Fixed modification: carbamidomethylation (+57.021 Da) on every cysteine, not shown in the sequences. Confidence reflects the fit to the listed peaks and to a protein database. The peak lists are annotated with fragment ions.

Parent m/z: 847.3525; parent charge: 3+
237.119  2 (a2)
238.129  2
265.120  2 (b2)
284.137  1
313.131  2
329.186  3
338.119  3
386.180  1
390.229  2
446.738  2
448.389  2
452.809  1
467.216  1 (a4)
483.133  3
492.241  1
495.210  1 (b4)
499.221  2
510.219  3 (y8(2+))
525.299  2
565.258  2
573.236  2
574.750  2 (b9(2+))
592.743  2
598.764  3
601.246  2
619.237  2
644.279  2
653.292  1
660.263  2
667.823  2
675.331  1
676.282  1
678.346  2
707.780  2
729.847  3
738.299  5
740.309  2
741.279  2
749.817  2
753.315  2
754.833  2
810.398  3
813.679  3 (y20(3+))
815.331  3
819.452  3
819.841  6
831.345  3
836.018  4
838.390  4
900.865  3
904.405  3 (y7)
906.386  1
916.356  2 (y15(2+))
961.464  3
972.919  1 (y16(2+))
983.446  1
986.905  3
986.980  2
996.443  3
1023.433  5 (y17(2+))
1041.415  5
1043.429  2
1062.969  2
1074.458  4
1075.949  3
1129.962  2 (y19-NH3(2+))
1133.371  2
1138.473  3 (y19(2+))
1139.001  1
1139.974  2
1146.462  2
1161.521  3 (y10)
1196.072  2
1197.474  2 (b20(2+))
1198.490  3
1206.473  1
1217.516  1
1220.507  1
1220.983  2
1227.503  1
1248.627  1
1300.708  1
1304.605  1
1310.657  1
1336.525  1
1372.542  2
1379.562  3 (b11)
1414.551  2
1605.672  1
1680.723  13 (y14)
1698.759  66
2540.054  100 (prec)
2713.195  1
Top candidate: TYETTLEKCCAAADPHECYAK, carrying a sodium ion in place of a proton (+21.982 Da) at an undetermined site
Estimated probability: 40%

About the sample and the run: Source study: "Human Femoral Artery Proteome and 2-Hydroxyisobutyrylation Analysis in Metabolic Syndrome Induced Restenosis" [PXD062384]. Species: Homo sapiens. Enzymatic digestion was performed using trypsin. The experiment used timsTOF Pro as its mass spectrometer. The peak lists were processed by MaxQuant, which moves fragments of known charge to their 1+ m/z.